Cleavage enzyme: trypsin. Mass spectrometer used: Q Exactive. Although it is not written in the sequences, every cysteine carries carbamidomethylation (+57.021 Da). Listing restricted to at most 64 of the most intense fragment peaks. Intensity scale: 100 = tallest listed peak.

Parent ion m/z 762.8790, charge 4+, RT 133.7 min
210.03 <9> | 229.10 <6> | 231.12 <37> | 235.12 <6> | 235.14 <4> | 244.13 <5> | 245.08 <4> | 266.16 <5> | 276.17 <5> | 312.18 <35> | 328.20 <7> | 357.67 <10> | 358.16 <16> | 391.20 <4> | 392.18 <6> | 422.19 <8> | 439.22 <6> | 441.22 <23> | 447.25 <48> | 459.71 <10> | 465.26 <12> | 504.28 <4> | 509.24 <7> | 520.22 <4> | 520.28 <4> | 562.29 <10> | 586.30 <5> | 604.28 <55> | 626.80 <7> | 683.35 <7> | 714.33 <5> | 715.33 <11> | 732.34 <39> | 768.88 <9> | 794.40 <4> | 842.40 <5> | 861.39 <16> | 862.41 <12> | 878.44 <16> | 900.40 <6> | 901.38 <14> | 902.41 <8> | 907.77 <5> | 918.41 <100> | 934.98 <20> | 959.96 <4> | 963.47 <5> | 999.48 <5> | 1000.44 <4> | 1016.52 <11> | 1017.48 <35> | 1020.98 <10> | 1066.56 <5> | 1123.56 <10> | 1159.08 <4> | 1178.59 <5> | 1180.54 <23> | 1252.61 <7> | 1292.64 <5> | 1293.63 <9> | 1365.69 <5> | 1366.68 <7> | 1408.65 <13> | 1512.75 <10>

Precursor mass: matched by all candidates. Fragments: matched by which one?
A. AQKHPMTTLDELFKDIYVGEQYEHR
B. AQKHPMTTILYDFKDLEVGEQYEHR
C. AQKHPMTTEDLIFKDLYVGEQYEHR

It's A: AQKHPMTTLDELFKDIYVGEQYEHR. Matches among the b and y ions: 33 for A, 18 for B and 29 for C.

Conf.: 99%
Peak assignments:
- int PM, 229.10
- int HP, 235.12
- int KD, 244.13
- int DE, 245.08
- int KH, 266.16
- int FK, 276.17
- y2, 312.18
- b3, 328.20
- y5-H2O²⁺, 357.67
- y5-NH3²⁺, 358.16
- int FKD, 391.20
- int DIY, 392.18
- y6-H2O²⁺, 422.19
- b8-H2O²⁺, 439.22
- y3, 441.22
- b4-H2O, 447.25
- y7²⁺, 459.71
- b4, 465.26
- int LFKD, 504.28
- y8²⁺, 509.24
- b10²⁺, 562.29
- y4, 604.28
- b11²⁺, 626.80
- b12²⁺, 683.35
- y5-H2O, 714.33
- y5-NH3, 715.33
- y5, 732.34
- y12²⁺, 768.88
- b7, 794.40
- y13²⁺, 842.40
- y6, 861.39
- b15²⁺, 878.44
- y7-H2O, 900.40
- y7-NH3, 901.38
- y22³⁺, 907.77
- y7, 918.41
- b16²⁺, 934.98
- y15²⁺, 963.47
- y8-H2O, 999.48
- y8-NH3, 1000.44
- b17²⁺, 1016.52
- y8, 1017.48
- y16²⁺, 1020.98
- b10, 1123.56
- b20²⁺, 1159.08
- y19²⁺, 1178.59
- y9, 1180.54
- b11, 1252.61
- y21²⁺, 1292.64
- y10, 1293.63
- b12, 1365.69
- b12+i, 1366.68
- y11, 1408.65
- b13, 1512.75